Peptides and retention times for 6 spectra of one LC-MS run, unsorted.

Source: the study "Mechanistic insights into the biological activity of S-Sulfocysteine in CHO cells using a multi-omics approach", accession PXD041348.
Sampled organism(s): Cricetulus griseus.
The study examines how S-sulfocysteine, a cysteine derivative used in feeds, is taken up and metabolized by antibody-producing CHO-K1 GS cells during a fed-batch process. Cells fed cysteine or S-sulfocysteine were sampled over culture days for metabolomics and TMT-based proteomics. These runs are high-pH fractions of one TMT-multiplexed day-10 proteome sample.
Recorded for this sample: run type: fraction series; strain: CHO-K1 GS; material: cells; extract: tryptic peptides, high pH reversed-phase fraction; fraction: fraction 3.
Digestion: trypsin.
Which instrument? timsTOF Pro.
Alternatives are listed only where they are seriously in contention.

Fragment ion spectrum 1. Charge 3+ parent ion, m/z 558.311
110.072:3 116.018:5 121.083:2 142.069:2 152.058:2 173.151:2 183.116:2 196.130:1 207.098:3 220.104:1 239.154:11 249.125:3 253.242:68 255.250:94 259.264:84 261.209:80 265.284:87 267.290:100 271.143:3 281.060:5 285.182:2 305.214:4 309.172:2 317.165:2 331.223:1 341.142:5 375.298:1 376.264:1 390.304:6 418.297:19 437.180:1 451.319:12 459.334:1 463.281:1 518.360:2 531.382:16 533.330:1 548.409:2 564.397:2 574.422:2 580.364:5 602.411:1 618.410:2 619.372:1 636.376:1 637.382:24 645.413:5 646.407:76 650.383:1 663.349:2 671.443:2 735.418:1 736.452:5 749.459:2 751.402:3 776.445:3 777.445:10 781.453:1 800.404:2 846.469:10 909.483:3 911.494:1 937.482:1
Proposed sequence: [TMTpro]-LLDMC[Carbamidomethyl]VGEK[TMTpro] (confidence 99%)
Peak labels: 305.214 cleaved tag, 390.304 a1, 418.297 b1, 451.319 y1, 531.382 b2, 580.364 y2, 618.410 a3, 619.372 y3-H2O, 637.382 y3, 646.407 b3, 736.452 y4, 777.445 b4, 909.483 a5, 937.482 b5
RT: 120.1 min

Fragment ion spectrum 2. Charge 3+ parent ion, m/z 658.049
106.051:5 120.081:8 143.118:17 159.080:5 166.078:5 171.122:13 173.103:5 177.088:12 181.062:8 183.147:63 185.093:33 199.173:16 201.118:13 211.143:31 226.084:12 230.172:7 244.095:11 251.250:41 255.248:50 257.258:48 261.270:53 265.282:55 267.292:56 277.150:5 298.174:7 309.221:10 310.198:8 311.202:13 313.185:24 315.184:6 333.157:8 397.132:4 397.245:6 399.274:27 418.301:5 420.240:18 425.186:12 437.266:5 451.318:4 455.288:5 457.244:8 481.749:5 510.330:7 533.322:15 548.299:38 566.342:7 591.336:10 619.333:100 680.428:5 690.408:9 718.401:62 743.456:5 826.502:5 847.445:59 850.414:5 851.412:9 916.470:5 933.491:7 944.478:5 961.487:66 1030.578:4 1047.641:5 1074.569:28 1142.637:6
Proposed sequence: [TMTpro]-DQAVENILLSPLVVAS (confidence 99%)
Peak labels: 106.051 y1, 177.088 y2, 298.174 internal-LSP, 397.245 internal-SPLV, 420.240 b1, 548.299 b2, 591.336 a3, 619.333 b3, 690.408 a4, 718.401 b4, 847.445 b5, 933.491 a6, 961.487 b6, 1074.569 b7
RT: 172.6 min

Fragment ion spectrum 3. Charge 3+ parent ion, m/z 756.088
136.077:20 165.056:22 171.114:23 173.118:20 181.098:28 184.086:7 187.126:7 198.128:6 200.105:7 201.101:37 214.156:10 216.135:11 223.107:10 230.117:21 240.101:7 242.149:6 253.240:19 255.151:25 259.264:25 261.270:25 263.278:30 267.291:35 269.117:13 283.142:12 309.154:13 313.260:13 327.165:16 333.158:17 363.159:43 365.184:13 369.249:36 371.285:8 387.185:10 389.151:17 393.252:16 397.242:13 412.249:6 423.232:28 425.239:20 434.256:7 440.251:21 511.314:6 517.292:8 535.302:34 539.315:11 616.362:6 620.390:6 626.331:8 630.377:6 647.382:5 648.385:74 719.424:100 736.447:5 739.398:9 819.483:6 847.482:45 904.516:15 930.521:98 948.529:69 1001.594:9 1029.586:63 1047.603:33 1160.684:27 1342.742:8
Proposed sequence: [TMTpro]-ETLAQTVLAEVPTQLVSY (confidence 99%)
Peak labels: 136.077 immonium Y, 214.156 internal-QL-CO, 242.149 internal-QL, 269.117 y2, 309.154 internal-PTQ-H2O, 327.165 internal-PTQ, 434.256 b1, 440.251 internal-PTQL, 517.292 b2-H2O, 535.302 b2, 539.315 internal-PTQLV, 620.390 a3, 630.377 b3-H2O, 648.385 b3, 719.424 b4, 819.483 a5, 847.482 b5, 930.521 b6-H2O, 948.529 b6, 1029.586 b7-H2O, 1047.603 b7, 1160.684 b8, 1342.742 b10-H2O
RT: 172.8 min

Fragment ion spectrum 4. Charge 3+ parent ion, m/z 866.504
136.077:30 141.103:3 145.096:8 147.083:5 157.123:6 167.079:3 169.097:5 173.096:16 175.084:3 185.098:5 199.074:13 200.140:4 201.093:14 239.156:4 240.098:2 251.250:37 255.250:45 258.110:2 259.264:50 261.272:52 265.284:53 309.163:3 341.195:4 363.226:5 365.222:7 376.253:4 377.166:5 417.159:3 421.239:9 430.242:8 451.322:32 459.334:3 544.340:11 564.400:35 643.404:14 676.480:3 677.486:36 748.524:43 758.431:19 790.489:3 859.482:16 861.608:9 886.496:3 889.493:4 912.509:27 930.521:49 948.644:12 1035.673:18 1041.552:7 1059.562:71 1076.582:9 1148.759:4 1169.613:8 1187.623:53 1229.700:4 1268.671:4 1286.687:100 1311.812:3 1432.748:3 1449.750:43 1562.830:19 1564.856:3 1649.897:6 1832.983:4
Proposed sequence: [TMTpro]-APAVDTAEQVYISSLALLK[TMTpro] (confidence 99%)
Peak labels: 136.077 immonium Y, 141.103 internal-PA-CO, 169.097 internal-PA, 240.098 internal-EQ-H2O, 258.110 internal-EQ, 376.253 b1, 417.159 internal-DTAE, 451.322 y1, 544.340 b3, 564.400 y2, 643.404 b4, 677.486 y3, 748.524 y4, 758.431 b5, 859.482 b6, 861.608 y5, 912.509 b7-H2O, 930.521 b7, 948.644 y6, 1035.673 y7, 1041.552 b8-H2O, 1059.562 b8, 1148.759 y8, 1169.613 b9-H2O, 1187.623 b9, 1268.671 b10-H2O, 1286.687 b10, 1311.812 y9, 1449.750 b11, 1562.830 b12, 1832.983 b15-NH3
RT: 171.4 min

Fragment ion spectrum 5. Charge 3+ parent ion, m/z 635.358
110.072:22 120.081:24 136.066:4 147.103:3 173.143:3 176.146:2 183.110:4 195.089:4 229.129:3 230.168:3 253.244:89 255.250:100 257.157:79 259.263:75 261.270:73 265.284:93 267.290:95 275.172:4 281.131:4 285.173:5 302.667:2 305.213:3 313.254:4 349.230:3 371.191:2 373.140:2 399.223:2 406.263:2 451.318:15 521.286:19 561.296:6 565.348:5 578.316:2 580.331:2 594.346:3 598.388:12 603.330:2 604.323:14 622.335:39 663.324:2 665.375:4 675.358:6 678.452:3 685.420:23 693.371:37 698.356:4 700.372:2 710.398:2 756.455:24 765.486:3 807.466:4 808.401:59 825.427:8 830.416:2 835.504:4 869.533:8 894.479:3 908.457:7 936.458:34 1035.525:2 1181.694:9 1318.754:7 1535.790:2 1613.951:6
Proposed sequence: [TMTpro]-TDTADQVIASFK[TMTpro] (confidence 99%)
Peak labels: 120.081 immonium F, 305.213 cleaved tag, 406.263 b1, 451.318 y1, 521.286 b2, 594.346 a3, 598.388 y2, 604.323 b3-H2O, 622.335 b3, 665.375 a4, 675.358 b4-H2O, 685.420 y3, 693.371 b4, 756.455 y4, 808.401 b5, 869.533 y5, 908.457 a6, 936.458 b6, 1035.525 b7
RT: 126.2 min

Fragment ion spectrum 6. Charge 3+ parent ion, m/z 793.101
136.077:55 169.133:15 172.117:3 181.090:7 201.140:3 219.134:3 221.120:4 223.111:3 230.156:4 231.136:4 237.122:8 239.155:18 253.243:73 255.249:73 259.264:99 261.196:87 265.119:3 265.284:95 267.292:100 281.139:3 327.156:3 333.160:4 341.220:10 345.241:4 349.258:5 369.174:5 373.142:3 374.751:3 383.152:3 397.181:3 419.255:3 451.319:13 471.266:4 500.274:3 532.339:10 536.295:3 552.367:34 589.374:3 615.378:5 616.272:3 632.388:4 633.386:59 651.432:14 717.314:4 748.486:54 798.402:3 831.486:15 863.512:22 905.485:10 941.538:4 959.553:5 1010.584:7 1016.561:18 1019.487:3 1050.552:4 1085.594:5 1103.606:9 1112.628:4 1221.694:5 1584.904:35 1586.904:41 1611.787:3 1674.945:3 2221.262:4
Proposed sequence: [TMTpro]-NLTPTQGSYTFDPVTK[TMTpro] (confidence 99%)
Peak labels: 136.077 immonium Y, 374.751 y4 2+, 419.255 b1, 451.319 y1, 532.339 b2, 552.367 y2, 615.378 b3-H2O, 633.386 b3, 651.432 y3, 748.486 y4, 831.486 b5, 863.512 y5, 941.538 b6-H2O, 959.553 b6, 1010.584 y6, 1016.561 b7, 1085.594 b8-H2O, 1103.606 b8, 1611.787 b12-H2O
RT: 115.8 min